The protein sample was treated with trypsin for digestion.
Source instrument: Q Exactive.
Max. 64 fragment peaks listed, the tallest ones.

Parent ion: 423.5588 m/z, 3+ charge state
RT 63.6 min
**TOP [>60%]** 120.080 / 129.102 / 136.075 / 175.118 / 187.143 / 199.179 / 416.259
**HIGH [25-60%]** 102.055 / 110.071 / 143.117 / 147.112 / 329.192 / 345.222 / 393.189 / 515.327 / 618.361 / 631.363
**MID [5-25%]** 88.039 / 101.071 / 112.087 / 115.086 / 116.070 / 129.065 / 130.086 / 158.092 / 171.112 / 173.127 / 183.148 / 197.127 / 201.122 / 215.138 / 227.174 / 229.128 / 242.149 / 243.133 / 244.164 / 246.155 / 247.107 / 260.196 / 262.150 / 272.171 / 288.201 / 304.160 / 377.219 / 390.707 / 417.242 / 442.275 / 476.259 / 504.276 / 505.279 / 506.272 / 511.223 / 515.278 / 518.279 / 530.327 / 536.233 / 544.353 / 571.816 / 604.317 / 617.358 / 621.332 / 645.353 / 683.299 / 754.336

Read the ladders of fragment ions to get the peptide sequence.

Charge 3+ and m/z 423.5588 put the neutral mass of the precursor at 1267.655 Da.

y series from the C-terminal end, starting value H2O + H+ (19.018):
y1 175.118: +156.100 = R
y2 246.155: +71.037 = A
y3 345.222: +99.067 = V
y4 416.259: +71.037 = A
y5 515.327: +99.068 = V
Subtract the last y ion from the whole peptide (MH+): 753.33 = an unread stretch

b-ion ladder, read starting at the N-terminus, from a single proton (1.007):
b ion 536.233: +535.226 = an unread stretch
b ion 683.299: +147.066 = F
b ion 754.336: +71.037 = A

These singly charged ions give only part of the sequence: [535.226 Da]FAVAVAR.

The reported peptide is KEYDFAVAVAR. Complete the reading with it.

535.226 Da is KEYD, whose residues add up to 535.228.
Whole peptide: calculated 1267.656 Da, measured 1267.655.

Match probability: 0.99
Fragment assignments: 120.080: imm F; 416.259: y4; 175.118: y1; 136.075: imm Y; 515.327: y5; 102.055: imm E; 345.222: y3; 754.336: b6; 246.155: y2; 536.233: b4; 158.092: y1-NH3; 683.299: b5; 229.128: y2-NH3; 242.149: int. AVA; 88.039: imm D; 112.087: imm R-NH3